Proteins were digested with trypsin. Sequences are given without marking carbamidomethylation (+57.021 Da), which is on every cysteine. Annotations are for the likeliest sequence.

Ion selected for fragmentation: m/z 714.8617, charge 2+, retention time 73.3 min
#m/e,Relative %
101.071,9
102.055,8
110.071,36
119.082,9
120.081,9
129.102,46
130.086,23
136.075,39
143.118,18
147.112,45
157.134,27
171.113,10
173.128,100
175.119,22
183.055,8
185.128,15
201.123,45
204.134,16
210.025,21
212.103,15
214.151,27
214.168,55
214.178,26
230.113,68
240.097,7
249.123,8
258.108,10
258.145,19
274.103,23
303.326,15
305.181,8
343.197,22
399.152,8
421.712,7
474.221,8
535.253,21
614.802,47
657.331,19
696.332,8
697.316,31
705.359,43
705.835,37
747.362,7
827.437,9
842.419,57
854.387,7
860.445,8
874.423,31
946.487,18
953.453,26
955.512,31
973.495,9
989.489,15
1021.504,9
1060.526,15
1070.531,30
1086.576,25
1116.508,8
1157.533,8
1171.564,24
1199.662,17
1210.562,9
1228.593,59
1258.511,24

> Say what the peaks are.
{"y(1) +K": 147.112, "y(4) +CVE": 535.253, "y(6) +GI": 705.359, "y(7) +H": 842.419, "y(7)²⁺": 421.712, "y(8) +I": 955.512, "y(9) +D": 1070.531, "y(11) +SA": 1228.593, "y(11)²⁺": 614.802, "b(2) +TV": 201.123, "b(5) +SAD": 474.221, "y(1)-H2O": 129.102, "y(1)-NH3": 130.086, "y(2)-H2O": 258.145, "a(2)": 173.128, "int. SAD": 274.103, "imm. E": 102.055, "imm. H": 110.071}

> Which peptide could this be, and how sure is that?
TVSADIHGICVEK
Confidence: 99%

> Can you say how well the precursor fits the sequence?
The calculated m/z equals 714.8612; accordingly, the error equals +0.7 ppm.

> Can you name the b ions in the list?
b2 and b5.

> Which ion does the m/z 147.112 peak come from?
The ion y(1) gives the peak at m/z 147.112; it corresponds to the last residue (K), charge 1+.